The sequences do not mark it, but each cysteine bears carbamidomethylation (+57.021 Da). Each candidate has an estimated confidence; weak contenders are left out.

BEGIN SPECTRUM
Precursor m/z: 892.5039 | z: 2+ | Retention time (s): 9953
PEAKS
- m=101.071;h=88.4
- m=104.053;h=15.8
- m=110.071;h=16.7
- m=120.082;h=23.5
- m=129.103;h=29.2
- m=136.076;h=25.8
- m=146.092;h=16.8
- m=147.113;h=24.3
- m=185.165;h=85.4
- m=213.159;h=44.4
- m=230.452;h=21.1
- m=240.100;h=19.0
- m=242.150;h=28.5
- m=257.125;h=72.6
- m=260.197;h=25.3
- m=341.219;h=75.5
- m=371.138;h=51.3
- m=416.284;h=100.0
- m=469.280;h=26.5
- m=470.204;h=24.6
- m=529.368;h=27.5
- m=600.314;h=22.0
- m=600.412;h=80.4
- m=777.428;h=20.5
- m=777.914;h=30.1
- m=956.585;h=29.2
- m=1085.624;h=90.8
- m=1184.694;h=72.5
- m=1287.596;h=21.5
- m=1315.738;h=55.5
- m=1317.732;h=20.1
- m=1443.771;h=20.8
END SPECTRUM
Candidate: VIQQMVENEIAVGILK 99%
Chemical formula: C79H138N20O24S
Theoretical neutral mass: 1782.9914 Da
Mass error: +1.1 ppm
Bond coverage: 10 of 15
Observed mass: 1782.993 Da
Order taken from the database: V1-I2, N8-I10, V12-I14
Peaks accounted for: 147.113 is y_1+, 260.197 is y_2+, 529.368 is y_5+, 600.412 is y_6+, 956.585 is y_9+, 1085.624 is y_10+, 1184.694 is y_11+, 1315.738 is y_12+, 1443.771 is y_13+, 213.159 is b_2+, 341.219 is b_3+, 469.280 is b_4+, 600.314 is b_5+, 129.103 is y_1-H2O+, 777.428 is y_14-H2O++, 777.914 is y_14-NH3++, 185.165 is a_2+, 242.150 is internal IQ, 257.125 is internal QQ, 101.071 is Q immonium, 104.053 is M immonium

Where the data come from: Digestion was done with trypsin. Note that the instrument was Q Exactive.